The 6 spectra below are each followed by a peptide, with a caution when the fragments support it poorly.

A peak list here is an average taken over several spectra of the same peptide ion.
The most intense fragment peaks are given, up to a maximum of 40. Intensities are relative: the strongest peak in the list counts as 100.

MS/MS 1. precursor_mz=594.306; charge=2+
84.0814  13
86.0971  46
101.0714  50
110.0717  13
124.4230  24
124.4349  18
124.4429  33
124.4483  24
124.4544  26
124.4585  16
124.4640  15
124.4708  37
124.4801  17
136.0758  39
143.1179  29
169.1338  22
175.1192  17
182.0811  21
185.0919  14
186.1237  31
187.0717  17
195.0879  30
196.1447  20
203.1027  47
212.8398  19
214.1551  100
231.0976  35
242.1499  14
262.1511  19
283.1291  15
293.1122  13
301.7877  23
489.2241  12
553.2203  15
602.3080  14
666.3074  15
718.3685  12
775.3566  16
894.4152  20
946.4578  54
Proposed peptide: AVDNVLYHEK
How sure: tentative
Peak assignments:
  86.0971 Imm-L/I
  136.0758 Imm-Y
  143.1179 a2
  894.4152 b8-H2O
  110.0717 Imm-H
  84.0814 Imm-K-NH3

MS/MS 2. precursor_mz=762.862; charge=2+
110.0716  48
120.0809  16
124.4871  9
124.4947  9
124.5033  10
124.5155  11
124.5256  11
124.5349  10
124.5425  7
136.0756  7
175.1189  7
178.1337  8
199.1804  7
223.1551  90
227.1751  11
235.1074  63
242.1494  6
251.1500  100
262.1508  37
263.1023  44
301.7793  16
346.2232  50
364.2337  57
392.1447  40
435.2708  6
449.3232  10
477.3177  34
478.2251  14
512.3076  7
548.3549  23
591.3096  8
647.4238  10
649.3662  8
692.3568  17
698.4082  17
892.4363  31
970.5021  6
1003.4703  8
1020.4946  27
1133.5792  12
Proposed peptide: DFELQEATITDSR
How sure: firm
Molecular formula: C64H101N17O26
Protein match: Lipophilic envelope-spanning tunnel protein B (letB, P76272)
Organism: Escherichia coli
Peak assignments:
  235.1074 a2
  263.1023 b2
  392.1447 b3
  262.1508 y2
  892.4363 y8
  1020.4946 y9
  692.3568 y6
  120.0809 Imm-F
  478.2251 y4
  1133.5792 y10
  591.3096 y5
  1003.4703 y9-NH3
  175.1189 y1

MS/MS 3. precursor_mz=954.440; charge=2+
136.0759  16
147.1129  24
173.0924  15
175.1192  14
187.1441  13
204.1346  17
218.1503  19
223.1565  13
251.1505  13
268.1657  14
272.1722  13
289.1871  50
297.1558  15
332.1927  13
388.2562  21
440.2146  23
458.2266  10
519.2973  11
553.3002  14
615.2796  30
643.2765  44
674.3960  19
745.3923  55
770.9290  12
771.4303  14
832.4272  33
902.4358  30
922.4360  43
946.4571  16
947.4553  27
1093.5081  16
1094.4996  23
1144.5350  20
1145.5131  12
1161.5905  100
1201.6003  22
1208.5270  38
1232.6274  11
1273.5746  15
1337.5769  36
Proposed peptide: ATIDGLEN[Deamidated]M[Oxidation]NSPEMVAAK
How sure: tentative
Other possibilities: ATIDGLENM[Oxidation]N[Deamidated]SPEMVAAK [tentative]
Protein match: Small ribosomal subunit protein uS5 (rpsE, P0A7W1)
Organism: Escherichia coli
Peak assignments (first sequence):
  745.3923 y7
  289.1871 y3
  922.4360 parent-CH4SO^2+
  1208.5270 y11
  1337.5769 y12
  832.4272 y8
  147.1129 y1
  440.2146 b5-H2O
  388.2562 y4
  1144.5350 y11-CH4SO
  218.1503 y2
  1093.5081 y10
  946.4571 y9
  1273.5746 y12-CH4SO
  173.0924 b2
  268.1657 b3-H2O
  553.3002 b6-H2O
  519.2973 y5
  458.2266 b5

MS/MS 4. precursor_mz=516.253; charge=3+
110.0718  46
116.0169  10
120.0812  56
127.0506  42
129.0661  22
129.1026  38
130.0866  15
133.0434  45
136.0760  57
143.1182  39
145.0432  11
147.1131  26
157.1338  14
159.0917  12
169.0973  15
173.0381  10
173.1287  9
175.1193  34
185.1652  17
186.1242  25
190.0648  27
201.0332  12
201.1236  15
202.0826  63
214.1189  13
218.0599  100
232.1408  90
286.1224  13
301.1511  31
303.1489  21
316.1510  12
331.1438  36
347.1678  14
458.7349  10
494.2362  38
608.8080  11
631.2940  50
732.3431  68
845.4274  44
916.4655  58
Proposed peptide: C[Carbamidomethyl]GISNVALTHFDGR
How sure: firm
Molecular formula: C65H103N21O21S
Protein match: Ribosomal RNA small subunit methyltransferase F (rsmF, P76273)
Organism: Escherichia coli
Peak assignments:
  218.0599 b2
  232.1408 y2
  732.3431 y6
  202.0826 int. SN
  916.4655 b9
  120.0812 Imm-F
  631.2940 b6
  110.0718 Imm-H
  133.0434 a1
  845.4274 y7
  494.2362 y4
  331.1438 b3
  175.1193 y1
  301.1511 int. SNV
  190.0648 a2
  186.1242 int. NV-CO
  303.1489 a3
  201.1236 int. IS
  347.1678 y3
  214.1189 int. NV
  316.1510 y5^2+
  608.8080 y11^2+
  458.7349 y8^2+
  173.1287 int. IS-CO

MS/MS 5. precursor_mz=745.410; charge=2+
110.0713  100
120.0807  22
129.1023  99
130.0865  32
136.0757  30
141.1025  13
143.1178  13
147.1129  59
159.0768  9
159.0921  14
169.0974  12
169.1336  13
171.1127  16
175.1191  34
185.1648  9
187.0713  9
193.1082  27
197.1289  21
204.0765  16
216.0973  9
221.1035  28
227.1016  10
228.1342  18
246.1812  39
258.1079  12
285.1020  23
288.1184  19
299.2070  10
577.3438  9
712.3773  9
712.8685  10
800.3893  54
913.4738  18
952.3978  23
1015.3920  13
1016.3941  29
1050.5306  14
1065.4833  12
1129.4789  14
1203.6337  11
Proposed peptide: AVGVLHLPLGDENR
How sure: good
Molecular formula: C65H108N20O20
Protein match: Alpha-2-macroglobulin (yfhM, P76578)
Organism: Escherichia coli
Peak assignments:
  110.0713 Imm-H
  800.3893 y7
  175.1191 y1
  228.1342 b3
  913.4738 y8
  171.1127 b2
  1050.5306 y9
  143.1178 a2
  577.3438 b6

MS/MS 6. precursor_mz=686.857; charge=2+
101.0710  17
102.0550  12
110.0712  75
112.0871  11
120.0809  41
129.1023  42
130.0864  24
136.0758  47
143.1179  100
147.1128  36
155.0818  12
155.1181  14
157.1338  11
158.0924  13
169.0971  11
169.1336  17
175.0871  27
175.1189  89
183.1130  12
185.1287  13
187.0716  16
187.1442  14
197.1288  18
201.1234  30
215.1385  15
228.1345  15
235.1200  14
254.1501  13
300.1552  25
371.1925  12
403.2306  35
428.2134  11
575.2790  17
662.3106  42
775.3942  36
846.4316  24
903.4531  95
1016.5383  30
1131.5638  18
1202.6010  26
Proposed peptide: AVADLGALSGDLDR
How sure: firm
Molecular formula: C57H97N17O22
Protein match: Probable acyltransferase FabY (fabY, P0ADQ2)
Organism: Escherichia coli
Peak assignments:
  143.1179 a2
  903.4531 y9
  175.1189 y1
  662.3106 y6
  775.3942 y7
  403.2306 y3
  201.1234 int. LS
  1016.5383 y10
  1202.6010 y12
  300.1552 int. ADL
  846.4316 y8
  1131.5638 y11
  575.2790 y5
  187.0716 int. AD
  158.0924 y1-NH3
  185.1287 int. AL
  183.1130 int. LS-H2O
  157.1338 int. AL-CO
  112.0871 Imm-R-NH3

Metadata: The specimen is from Escherichia coli. Method used for fragmentation: HCD.